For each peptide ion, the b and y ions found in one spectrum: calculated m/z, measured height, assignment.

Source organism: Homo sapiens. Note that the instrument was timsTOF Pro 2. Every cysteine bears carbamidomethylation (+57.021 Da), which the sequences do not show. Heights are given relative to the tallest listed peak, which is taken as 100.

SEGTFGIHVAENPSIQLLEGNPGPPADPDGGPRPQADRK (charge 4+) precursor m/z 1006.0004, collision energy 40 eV
647.337 = 100 <y12^2+>;
834.405 = 48 <b16^2+>;
914.458 = 88 <y18^2+>;
947.489 = 97 <b18^2+>;
999.991 = 93 <y20^2+>;
1012.010 = 91 <b19^2+>;
1064.512 = 99 <y21^2+>;
1097.542 = 98 <b21^2+>;
1121.054 = 81 <y22^2+>;
1539.744 = 69 <b15>

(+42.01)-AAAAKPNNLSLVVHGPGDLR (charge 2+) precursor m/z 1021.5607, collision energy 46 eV
455.261 = 100 <b5>;
614.326 = 61 <y6>;
751.385 = 97 <y7>;
850.453 = 59 <y8>;
1062.605 = 62 <y10>;
1428.796 = 30 <b14>

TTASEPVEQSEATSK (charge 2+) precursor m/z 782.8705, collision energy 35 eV
361.172 = 61 <b4>;
490.214 = 66 <b5>;
587.267 = 63 <b6>;
622.304 = 74 <y6>;
686.336 = 100 <b7>;
750.363 = 73 <y7>;
815.378 = 62 <b8>;
879.405 = 58 <y8>;
943.437 = 65 <b9>;
978.474 = 67 <y9>;
1030.469 = 35 <b10>;
1075.527 = 92 <y10>;
1159.511 = 67 <b11>;
1204.569 = 62 <y11>;
1230.548 = 65 <b12>;
1291.601 = 51 <y12>;
1331.596 = 18 <b13>;
1362.638 = 34 <y13>

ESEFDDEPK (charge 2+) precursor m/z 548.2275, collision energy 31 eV
488.235 = 72 <y4>;
603.262 = 98 <y5>;
750.330 = 100 <y6>;
879.373 = 41 <y7>;
966.405 = 44 <y8>

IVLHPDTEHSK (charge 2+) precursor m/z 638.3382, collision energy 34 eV
371.204 = 56 <y3>;
463.303 = 67 <b4>;
601.294 = 40 <y5>;
675.382 = 44 <b6>;
813.374 = 100 <y7>;
950.433 = 50 <y8>;
1063.517 = 9 <y9>;
1162.585 = 12 <y10>

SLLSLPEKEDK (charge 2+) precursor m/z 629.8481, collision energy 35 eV
201.123 = 23 <b2>;
314.207 = 3 <b3>;
391.182 = 19 <y3>;
401.239 = 23 <b4>;
519.277 = 7 <y4>;
648.320 = 24 <y5>;
745.373 = 100 <y6>;
858.457 = 22 <y7>;
945.489 = 47 <y8>;
1058.573 = 27 <y9>;
1112.583 = 10 <b10>;
1171.657 = 12 <y10>

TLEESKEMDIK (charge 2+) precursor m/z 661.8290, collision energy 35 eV
260.197 = 100 <y2>;
344.182 = 56 <b3>;
506.264 = 41 <y4>;
635.307 = 39 <y5>;
763.402 = 15 <y6>;
817.394 = 73 <b7>;
850.434 = 66 <y7>;
979.477 = 69 <y8>;
1063.461 = 87 <b9>;
1108.519 = 33 <y9>;
1176.545 = 43 <b10>